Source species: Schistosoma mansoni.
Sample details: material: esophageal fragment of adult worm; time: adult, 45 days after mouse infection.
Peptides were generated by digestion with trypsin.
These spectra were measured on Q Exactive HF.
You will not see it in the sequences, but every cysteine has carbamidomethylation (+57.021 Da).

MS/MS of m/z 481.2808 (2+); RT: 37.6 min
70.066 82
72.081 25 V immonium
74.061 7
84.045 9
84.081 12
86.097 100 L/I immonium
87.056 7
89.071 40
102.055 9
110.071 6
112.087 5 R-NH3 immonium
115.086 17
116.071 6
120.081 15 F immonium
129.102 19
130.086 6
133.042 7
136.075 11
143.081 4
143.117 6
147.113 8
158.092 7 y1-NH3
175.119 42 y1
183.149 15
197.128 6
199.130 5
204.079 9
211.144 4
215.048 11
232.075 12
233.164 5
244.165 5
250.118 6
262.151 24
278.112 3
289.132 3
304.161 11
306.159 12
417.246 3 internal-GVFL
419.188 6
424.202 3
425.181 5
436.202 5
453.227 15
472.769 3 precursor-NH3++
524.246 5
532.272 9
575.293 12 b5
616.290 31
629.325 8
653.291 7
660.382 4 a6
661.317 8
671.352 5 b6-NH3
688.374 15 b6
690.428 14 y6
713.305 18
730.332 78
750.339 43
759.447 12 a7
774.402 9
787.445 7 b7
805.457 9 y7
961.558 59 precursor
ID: RDGVFLVR (99%)
Molecular formula: C43H72N14O11; Monoisotopic mass: 960.5505 Da; Precursor mass error: -3.6 ppm; Intensity explained: 35%; Bond coverage: 5 of 7; From protein: Innexin (inx, G4V7R3); Species: Schistosoma mansoni; Order taken from the database: G3-F5